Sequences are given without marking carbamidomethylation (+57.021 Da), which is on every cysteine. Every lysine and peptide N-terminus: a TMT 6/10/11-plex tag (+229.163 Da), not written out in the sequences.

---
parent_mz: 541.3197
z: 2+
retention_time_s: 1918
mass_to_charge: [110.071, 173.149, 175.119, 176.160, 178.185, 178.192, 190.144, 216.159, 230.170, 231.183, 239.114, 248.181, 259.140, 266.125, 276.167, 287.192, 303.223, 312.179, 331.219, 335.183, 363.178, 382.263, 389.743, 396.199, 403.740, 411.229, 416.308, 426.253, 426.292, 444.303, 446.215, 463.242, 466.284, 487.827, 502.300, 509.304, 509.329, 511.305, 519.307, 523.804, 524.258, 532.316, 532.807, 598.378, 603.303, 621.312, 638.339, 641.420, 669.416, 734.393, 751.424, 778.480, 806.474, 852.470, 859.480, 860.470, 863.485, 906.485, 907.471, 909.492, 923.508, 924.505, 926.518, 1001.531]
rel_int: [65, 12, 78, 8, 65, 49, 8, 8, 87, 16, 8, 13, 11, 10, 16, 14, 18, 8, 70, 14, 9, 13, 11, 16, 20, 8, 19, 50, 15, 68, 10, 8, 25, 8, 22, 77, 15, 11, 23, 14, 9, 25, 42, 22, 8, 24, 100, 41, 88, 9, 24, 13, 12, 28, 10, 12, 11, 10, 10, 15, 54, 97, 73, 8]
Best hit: TLPGAHTR [firm, 98%]
Modifications: only the fixed ones | Formula: C44[13C]4H81N14[15N]O13 | Error: +0.5 ppm | Share of listed intensity explained: 52% | Cleavages seen: 6 of 7 | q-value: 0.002 | Source protein: Collagen alpha-6(VI) chain (COL6A6, A6NMZ7) | Location: 1857-1864 | Protein's organism: Homo sapiens | Precursor neutral mass: 1080.625 Da | Residues the ladder does not order: P3-G4
Marked peaks:
175.119  y1
276.167  y2
638.339  y6
751.424  y7
331.219  b1
444.303  b2
598.378  b4
669.416  b5
806.474  b6
403.740  b6(2+)
259.140  y2-NH3
396.199  y3-NH3
524.258  y5-NH3
621.312  y6-NH3
734.393  y7-NH3
426.292  b2-H2O
303.223  a1
416.308  a2
641.420  a5
778.480  a6
532.316  precursor-H2O(2+)
532.807  precursor-NH3(2+)
239.114  internal HT
266.125  internal GAH
363.178  internal PGAH
110.071  H immonium
230.170  cleaved tag

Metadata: organism=Homo sapiens. Digestion was done with trypsin. Run on Q Exactive, fragmented with HCD.